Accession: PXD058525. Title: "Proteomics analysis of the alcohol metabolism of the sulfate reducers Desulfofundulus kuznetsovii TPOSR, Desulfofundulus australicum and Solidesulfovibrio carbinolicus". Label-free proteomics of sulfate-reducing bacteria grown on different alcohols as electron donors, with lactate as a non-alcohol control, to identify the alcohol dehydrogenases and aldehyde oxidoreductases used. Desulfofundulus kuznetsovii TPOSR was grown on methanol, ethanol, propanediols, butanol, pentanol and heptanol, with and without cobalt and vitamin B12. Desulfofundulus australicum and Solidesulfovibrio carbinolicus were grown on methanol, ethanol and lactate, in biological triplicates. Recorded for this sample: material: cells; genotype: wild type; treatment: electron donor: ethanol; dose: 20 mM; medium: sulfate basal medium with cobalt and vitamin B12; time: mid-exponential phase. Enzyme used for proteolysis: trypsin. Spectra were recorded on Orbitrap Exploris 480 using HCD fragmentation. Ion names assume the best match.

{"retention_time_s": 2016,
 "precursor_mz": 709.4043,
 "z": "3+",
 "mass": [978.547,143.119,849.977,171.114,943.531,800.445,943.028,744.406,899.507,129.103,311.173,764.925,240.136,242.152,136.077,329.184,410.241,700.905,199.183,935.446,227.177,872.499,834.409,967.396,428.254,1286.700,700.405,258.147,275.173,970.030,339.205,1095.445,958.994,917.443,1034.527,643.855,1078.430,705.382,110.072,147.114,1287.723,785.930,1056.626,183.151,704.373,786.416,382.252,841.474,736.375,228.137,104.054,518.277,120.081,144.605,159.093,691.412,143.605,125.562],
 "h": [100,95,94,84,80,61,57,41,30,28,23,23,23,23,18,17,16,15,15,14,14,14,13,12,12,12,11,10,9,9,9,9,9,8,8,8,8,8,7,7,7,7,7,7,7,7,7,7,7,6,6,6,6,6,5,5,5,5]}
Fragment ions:
147.11: y1
275.17: y2
744.41: y6
872.50: y7
943.53: y8
1056.63: y9
1286.70: y11
643.86: y11(2+)
700.41: y12(2+)
764.93: y13(2+)
800.45: y14(2+)
849.98: y15(2+)
899.51: y16(2+)
943.03: y17(2+)
978.55: y18(2+)
171.11: b2
242.15: b3
329.18: b4
428.25: b5
129.10: y1-H2O
258.15: y2-NH3
841.47: y15-NH3(2+)
970.03: y18-NH3(2+)
311.17: b4-H2O
410.24: b5-H2O
143.12: a2
700.91: y12(2+) iso1
Best candidate: AVASVVAELETLAKPTRDQK (99%)
Mods: none | Mass error: +7.9 ppm | Explained intensity: 76% | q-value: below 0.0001 | Protein: Chaperonin GroEL (groL, A0A4V0YRB5) | Measured neutral mass: 2125.191 Da | Residues the ladder does not order: A1-V2, E10-T11, P15-D18